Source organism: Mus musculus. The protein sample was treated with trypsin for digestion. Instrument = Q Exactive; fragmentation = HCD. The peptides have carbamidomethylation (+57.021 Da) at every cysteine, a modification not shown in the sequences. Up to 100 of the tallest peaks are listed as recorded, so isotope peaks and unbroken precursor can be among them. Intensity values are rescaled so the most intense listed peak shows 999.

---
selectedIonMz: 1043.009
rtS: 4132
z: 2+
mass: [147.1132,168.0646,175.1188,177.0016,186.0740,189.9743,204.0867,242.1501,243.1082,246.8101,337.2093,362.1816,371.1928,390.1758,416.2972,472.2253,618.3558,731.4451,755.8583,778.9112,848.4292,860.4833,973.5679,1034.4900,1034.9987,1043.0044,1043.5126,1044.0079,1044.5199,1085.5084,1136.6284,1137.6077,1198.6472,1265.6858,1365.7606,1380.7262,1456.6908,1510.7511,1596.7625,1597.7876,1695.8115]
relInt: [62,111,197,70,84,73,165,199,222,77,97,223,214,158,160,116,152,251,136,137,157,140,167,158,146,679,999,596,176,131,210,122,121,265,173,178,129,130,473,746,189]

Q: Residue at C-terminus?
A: Arginine, written R.

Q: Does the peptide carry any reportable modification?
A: No, none.

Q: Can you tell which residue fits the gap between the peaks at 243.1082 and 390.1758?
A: The residue mass of phenylalanine (F) is 147.0684, which matches the gap of 147.0676.

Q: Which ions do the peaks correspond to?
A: y(1) +R (175.12), y(3) +IK (416.30), y(5) +SD (618.36), y(6) +I (731.45), y(7) +E (860.48), y(8) +L (973.57), y(9) +Y (1136.63), y(10) +E (1265.69), y(13) +SED (1596.76), y(14)++ +V (848.43), b(3) +GQG (243.11), b(4) +F (390.18), b(5)-NH3 (472.23), a(4) (362.18), parent-NH3++ (1034.49), parent++ (1043.00), parent-NH3++ iso1 (1035.00), parent++ iso1 (1043.51), parent++ iso2 (1044.01)

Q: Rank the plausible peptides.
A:
1) GQGFVSEDEYLEISDIKR 99%

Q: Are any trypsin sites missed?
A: Yes, 1: after K17.

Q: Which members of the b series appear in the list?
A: b3 and b4.

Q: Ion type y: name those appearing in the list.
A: y1, y3, y5, y6, y7, y8, y9, y10, y13 and y14.